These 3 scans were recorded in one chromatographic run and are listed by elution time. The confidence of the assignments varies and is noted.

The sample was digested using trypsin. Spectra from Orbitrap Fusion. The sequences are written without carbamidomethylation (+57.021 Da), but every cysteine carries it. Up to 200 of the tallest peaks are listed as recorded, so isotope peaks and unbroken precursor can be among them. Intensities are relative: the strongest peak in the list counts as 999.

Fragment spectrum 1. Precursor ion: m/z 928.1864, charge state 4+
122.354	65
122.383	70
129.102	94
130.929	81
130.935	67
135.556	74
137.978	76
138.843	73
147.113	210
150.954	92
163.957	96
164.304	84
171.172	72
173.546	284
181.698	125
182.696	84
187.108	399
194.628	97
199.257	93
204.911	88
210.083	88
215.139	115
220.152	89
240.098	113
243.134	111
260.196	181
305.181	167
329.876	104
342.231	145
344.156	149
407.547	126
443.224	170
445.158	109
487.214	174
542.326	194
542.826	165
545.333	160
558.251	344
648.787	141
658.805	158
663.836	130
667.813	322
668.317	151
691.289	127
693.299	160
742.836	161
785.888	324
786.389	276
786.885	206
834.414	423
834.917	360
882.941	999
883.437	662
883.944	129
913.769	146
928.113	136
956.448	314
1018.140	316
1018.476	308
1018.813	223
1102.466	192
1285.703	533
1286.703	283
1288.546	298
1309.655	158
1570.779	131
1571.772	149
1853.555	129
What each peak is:
147.113 → y1
305.181 → y3
1570.779 → y14
785.888 → y14 2+
834.414 → y15 2+
882.941 → y16 2+
1018.140 → y28 3+
487.214 → b6
558.251 → b7
129.102 → y1-H2O
187.108 → a2
786.389 → y14 2+ isotope
786.885 → y14 2+ 2nd isotope
834.917 → y15 2+ isotope
883.437 → y16 2+ isotope
883.944 → y16 2+ 2nd isotope
1018.476 → y28 3+ isotope
1018.813 → y28 3+ 2nd isotope
1571.772 → y14 isotope
Best match: DVSGGAAVWGAAGDNHHNVEPPPPQVTHFNMVDASK via the M+1 peak [0.60]
Precursor neutral mass: 3708.716 Da (M+1 peak)

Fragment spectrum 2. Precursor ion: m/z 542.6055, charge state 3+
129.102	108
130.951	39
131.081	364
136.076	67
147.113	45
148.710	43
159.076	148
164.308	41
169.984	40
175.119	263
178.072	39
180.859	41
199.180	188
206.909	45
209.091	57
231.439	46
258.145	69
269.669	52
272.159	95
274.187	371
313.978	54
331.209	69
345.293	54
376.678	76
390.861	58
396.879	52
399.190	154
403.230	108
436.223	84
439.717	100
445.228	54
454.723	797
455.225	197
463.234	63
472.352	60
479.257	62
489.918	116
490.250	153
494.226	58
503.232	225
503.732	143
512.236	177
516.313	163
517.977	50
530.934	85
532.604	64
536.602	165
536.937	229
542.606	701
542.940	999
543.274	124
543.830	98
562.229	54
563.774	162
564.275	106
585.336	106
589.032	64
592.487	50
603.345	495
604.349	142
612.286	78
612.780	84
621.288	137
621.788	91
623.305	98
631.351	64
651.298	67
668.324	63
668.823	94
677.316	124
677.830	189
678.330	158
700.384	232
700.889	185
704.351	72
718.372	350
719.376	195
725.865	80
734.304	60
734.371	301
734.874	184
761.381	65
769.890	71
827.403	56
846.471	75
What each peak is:
175.119 → y1
274.187 → y2
403.230 → y3
516.313 → y4
603.345 → y5
718.372 → y6
846.471 → y7
563.774 → y9 2+
621.288 → y10 2+
677.830 → y11 2+
734.371 → y12 2+
489.918 → y12 3+
769.890 → y13 2+
159.076 → b2
272.159 → b3
454.723 → b8 2+
512.236 → b9 2+
585.336 → y5-H2O
668.823 → y11-H2O 2+
761.381 → y13-NH3 2+
503.232 → b9-H2O 2+
131.081 → a2
536.602 → parent-H2O 3+
542.606 → parent 3+
455.225 → b8 2+ isotope
490.250 → y12 3+ isotope
503.732 → b9-H2O 2+ isotope
536.937 → parent-H2O 3+ isotope
542.940 → parent 3+ isotope
543.274 → parent 3+ 2nd isotope
564.275 → y9 2+ isotope
604.349 → y5 isotope
621.788 → y10 2+ isotope
678.330 → y11 2+ isotope
719.376 → y6 isotope
734.874 → y12 2+ isotope
Best match: SALLDLEKDSLEVR with a calcium ion in place of two protons (+37.947 Da); the site is not settled [0.90]
Precursor neutral mass: 1624.795 Da

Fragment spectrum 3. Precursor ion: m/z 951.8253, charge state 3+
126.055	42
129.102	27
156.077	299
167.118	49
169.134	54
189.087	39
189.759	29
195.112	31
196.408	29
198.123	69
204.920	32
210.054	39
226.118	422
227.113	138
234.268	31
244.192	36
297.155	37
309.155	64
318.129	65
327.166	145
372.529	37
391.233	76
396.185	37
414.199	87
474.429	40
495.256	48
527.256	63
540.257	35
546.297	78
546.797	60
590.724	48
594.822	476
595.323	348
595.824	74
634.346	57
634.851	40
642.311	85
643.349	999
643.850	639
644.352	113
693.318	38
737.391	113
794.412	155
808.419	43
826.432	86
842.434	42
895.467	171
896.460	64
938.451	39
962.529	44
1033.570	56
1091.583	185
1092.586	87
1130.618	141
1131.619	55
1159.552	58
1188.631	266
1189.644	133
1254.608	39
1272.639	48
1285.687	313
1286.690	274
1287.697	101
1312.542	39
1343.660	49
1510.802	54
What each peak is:
156.077 → y1
227.113 → y2
527.256 → y6
737.391 → y8
794.412 → y9
895.467 → y10
1091.583 → y12
546.297 → y12 2+
1188.631 → y13
594.822 → y13 2+
1285.687 → y14
643.349 → y14 2+
1510.802 → y16
189.087 → b2
318.129 → b3
1159.552 → b11
1272.639 → b12
1343.660 → b13
634.346 → y14-H2O 2+
1254.608 → b12-H2O
167.118 → PP-CO internal
195.112 → PP internal
198.123 → PQ-CO internal
226.118 → PQ internal
297.155 → APQ internal
309.155 → PQT-H2O internal
327.166 → PQT internal
391.233 → PPPV internal
414.199 → SPQT internal
642.311 → PQTSVE internal
546.797 → y12 2+ isotope
595.323 → y13 2+ isotope
595.824 → y13 2+ 2nd isotope
634.851 → y14-H2O 2+ isotope
643.850 → y14 2+ isotope
644.352 → y14 2+ 2nd isotope
1092.586 → y12 isotope
1189.644 → y13 isotope
1286.690 → y14 isotope
1287.697 → y14 2nd isotope
Best match: TSELSPQTSVELAPQPPPVTGPIGSGVAH [0.99]
Modified residues: none | Precursor neutral mass: 2852.454 Da